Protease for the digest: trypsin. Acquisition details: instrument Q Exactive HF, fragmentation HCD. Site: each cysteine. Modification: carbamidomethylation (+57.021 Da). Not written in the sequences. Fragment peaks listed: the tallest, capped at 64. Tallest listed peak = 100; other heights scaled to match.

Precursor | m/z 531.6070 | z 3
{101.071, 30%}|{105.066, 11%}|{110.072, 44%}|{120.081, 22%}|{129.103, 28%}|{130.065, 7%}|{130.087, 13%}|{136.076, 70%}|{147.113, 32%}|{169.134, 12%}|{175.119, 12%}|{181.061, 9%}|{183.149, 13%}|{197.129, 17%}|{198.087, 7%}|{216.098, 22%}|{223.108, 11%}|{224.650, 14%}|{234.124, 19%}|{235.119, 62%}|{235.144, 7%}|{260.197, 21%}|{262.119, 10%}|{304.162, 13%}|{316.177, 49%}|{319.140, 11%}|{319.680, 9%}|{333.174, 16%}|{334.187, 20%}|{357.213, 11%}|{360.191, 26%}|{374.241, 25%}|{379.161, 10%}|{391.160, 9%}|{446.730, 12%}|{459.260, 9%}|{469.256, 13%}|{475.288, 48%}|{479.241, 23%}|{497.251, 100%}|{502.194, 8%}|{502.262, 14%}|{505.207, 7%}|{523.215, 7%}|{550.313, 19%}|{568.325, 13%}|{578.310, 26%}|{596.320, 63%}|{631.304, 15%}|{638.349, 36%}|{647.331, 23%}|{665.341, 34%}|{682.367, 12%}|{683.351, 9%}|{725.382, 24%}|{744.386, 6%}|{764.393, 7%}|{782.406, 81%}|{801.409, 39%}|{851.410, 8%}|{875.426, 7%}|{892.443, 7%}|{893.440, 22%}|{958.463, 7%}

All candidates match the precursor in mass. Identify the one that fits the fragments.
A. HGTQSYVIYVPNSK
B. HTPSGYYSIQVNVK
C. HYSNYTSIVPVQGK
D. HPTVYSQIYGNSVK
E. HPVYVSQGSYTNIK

E = HPVYVSQGSYTNIK. Count the b and y ions that match: 1 for A, 1 for B, 2 for C, 2 for D and 13 for E.

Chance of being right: 99%
Annotated peaks: [(497.251, "b4"), (782.406, "y7"), (136.076, "Y immonium"), (596.320, "b5"), (235.119, "b2"), (316.177, "b3-H2O"), (475.288, "y4"), (110.072, "H immonium"), (638.349, "y5"), (665.341, "b6-H2O"), (147.113, "y1"), (101.071, "Q immonium"), (129.103, "y1-H2O"), (578.310, "b5-H2O"), (360.191, "int. PVY"), (374.241, "y3"), (725.382, "y6"), (479.241, "b4-H2O"), (216.098, "int. SQ"), (893.440, "y8-NH3"), (260.197, "y2"), (334.187, "b3"), (197.129, "int. PV"), (333.174, "b6-H2O 2+"), (130.087, "y1-NH3"), (568.325, "a5"), (469.256, "a4"), (446.730, "y8-H2O 2+"), (169.134, "int. PV-CO"), (357.213, "y3-NH3"), (379.161, "int. YTN"), (459.260, "int. PVYV"), (319.680, "y5 2+"), (683.351, "b6"), (851.410, "b8-NH3"), (198.087, "int. SQ-H2O"), (764.393, "y7-H2O")]
Probable co-eluting peptide: NFGIEPETR (2+, m/z 531.77): y1 175.119, b2 262.119, b3 319.140, y4 502.262, y5 631.304, y6 744.386, y7 801.409